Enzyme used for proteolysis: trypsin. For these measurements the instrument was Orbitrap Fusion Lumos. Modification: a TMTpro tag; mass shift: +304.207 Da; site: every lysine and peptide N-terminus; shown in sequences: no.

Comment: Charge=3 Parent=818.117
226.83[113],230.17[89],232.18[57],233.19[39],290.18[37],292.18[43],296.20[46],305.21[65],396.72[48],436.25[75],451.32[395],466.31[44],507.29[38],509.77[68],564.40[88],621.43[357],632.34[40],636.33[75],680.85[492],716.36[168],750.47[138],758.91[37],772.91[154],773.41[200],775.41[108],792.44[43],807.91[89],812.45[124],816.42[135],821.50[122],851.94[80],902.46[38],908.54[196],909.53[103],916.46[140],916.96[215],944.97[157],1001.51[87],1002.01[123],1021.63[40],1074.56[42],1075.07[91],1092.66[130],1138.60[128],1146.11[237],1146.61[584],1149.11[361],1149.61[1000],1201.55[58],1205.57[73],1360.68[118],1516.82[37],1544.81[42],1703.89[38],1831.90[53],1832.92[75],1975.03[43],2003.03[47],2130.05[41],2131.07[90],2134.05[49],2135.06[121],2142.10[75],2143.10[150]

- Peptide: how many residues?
  Number of residues: 17.

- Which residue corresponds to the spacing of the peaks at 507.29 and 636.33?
  Here the gap is 129.04, a match for glutamate (E) with its residue mass of 129.04.

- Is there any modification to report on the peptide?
  No, none to report.

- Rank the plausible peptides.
  MAERPEVQDALSAEGLK
Probability correct: 0.99
Next best: -

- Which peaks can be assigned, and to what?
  {"b9²⁺": 680.85, "y1": 451.32, "y3": 621.43, "b14²⁺ M+1": 916.96, "b11²⁺ M+1": 773.41, "y6": 908.54, "b10²⁺": 716.36, "b15²⁺": 944.97, "b11²⁺": 772.91, "b14²⁺": 916.46, "y4": 750.47, "b12²⁺": 816.42, "y8": 1092.66, "p-NH3³⁺": 812.45, "b16²⁺ M+1": 1002.01, "y5": 821.50, "b9": 1360.68, "b4-NH3": 775.41, "b12-NH3²⁺": 807.91, "y2": 564.40, "b16²⁺": 1001.51, "b13²⁺": 851.94, "b3": 636.33, "b1": 436.25, "b14 M+1": 1832.92, "b6²⁺": 509.77, "intact tag": 305.21, "b14": 1831.90, "b4²⁺": 396.72, "b4": 792.44, "b11": 1544.81, "y7": 1021.63, "b2": 507.29, "a11": 1516.82}

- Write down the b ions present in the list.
  b1, b2, b3, b4, b6, b9, b10, b11, b12, b13, b14, b15 and b16.

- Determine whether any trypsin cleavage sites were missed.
  No missed sites.

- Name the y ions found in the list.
  y1, y2, y3, y4, y5, y6, y7 and y8.

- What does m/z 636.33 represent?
  That's b3 at m/z 636.33, in other words the first 3 residues (MAE), charge 1+.